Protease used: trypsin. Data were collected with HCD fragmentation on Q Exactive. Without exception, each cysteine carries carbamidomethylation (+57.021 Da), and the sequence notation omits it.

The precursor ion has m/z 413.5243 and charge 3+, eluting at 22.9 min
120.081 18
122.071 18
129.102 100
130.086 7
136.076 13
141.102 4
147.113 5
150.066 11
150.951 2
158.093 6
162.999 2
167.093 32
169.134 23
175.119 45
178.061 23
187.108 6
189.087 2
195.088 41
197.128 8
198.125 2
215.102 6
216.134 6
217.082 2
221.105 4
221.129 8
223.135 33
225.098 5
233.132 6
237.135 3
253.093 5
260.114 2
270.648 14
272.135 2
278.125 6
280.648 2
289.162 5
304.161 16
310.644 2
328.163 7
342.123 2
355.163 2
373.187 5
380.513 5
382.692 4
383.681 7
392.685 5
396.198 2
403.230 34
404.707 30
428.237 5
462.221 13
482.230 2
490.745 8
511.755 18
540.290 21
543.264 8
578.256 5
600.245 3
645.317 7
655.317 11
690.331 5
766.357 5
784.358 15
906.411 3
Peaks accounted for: 175.119 is y1 +R, 304.161 is y2 +E, 403.230 is y3 +V, 540.290 is y4 +H, 270.648 is y4(2+), 655.317 is y5 +N[Deamidated], 328.163 is y5(2+), 784.358 is y6 +E, 392.685 is y6(2+), 195.088 is b2 +GH, 342.123 is b3 +M[Oxidation], 158.093 is y1-NH3, 383.681 is y6-H2O(2+), 278.125 is b3-CH4SO, 167.093 is a2
Shortlist: {"GHM[Oxidation]LEN[Deamidated]HVER": 0.99}
PTMs: oxidation on M3 and deamidation on N6; Mass error: +0.1 ppm; Explained intensity: 36%; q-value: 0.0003; Precursor neutral mass: 1237.551 Da